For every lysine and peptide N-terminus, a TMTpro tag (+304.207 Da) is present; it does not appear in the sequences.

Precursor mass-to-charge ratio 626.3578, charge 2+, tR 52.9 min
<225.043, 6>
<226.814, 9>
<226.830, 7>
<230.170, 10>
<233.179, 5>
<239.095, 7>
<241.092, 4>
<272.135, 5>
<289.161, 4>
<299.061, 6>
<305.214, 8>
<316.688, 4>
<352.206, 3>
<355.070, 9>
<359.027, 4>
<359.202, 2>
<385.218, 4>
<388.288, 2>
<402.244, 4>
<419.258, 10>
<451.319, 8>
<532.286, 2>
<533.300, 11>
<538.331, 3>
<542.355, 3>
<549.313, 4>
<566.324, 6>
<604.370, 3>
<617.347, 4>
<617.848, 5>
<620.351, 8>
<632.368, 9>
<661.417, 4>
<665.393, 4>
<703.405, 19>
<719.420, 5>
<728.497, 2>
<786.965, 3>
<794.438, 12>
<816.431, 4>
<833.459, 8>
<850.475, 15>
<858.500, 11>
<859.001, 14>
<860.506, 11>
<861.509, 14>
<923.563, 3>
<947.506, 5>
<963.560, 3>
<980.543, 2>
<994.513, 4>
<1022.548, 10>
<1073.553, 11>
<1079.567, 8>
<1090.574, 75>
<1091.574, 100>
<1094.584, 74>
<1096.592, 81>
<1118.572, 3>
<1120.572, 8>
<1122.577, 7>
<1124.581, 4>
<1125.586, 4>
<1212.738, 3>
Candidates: {"NNVAFIGGR": "99%"}
PTMs: only the fixed ones
Calculated monoisotopic mass: 1250.7056 Da
Error: -3.6 ppm
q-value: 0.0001
Neutral mass: 1250.701 Da
Marked peaks:
<225.043, 6> (unknown)
<226.814, 9> (unknown)
<226.830, 7> (unknown)
<230.170, 10> (unknown)
<233.179, 5> (unknown)
<239.095, 7> (unknown)
<241.092, 4> (unknown)
<272.135, 5> (y3-NH3+)
<289.161, 4> (y3+)
<299.061, 6> (unknown)
<305.214, 8> (whole tag)
<316.688, 4> (unknown)
<352.206, 3> (unknown)
<355.070, 9> (unknown)
<359.027, 4> (unknown)
<359.202, 2> (unknown)
<385.218, 4> (y4-NH3+)
<388.288, 2> (unknown)
<402.244, 4> (y4+)
<419.258, 10> (b1+)
<451.319, 8> (unknown)
<532.286, 2> (y5-NH3+)
<533.300, 11> (b2+)
<538.331, 3> (unknown)
<542.355, 3> (unknown)
<549.313, 4> (y5+)
<566.324, 6> (unknown)
<604.370, 3> (a3+)
<617.347, 4> (unknown)
<617.848, 5> (prec-NH3++)
<620.351, 8> (y6+)
<632.368, 9> (b3+)
<661.417, 4> (unknown)
<665.393, 4> (unknown)
<703.405, 19> (b4+)
<719.420, 5> (y7+)
<728.497, 2> (unknown)
<786.965, 3> (unknown)
<794.438, 12> (unknown)
<816.431, 4> (y8-NH3+)
<833.459, 8> (y8+)
<850.475, 15> (b5+)
<858.500, 11> (unknown)
<859.001, 14> (unknown)
<860.506, 11> (unknown)
<861.509, 14> (unknown)
<923.563, 3> (unknown)
<947.506, 5> (unknown)
<963.560, 3> (b6+)
<980.543, 2> (unknown)
<994.513, 4> (unknown)
<1022.548, 10> (unknown)
<1073.553, 11> (unknown)
<1079.567, 8> (unknown)
<1090.574, 75> (unknown)
<1091.574, 100> (unknown)
<1094.584, 74> (unknown)
<1096.592, 81> (unknown)
<1118.572, 3> (unknown)
<1120.572, 8> (unknown)
<1122.577, 7> (unknown)
<1124.581, 4> (unknown)
<1125.586, 4> (unknown)
<1212.738, 3> (unknown)

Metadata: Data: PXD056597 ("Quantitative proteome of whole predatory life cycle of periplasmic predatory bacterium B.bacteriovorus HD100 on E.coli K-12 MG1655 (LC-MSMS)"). Derived from Bdellovibrio bacteriovorus HD100. Sample conditions: strain: HD100 and K-12 MG1655; material: cell pellet; genotype: wild type; medium: Ca/HEPES buffer. Protein cleavage by trypsin. Run on Orbitrap Fusion Lumos.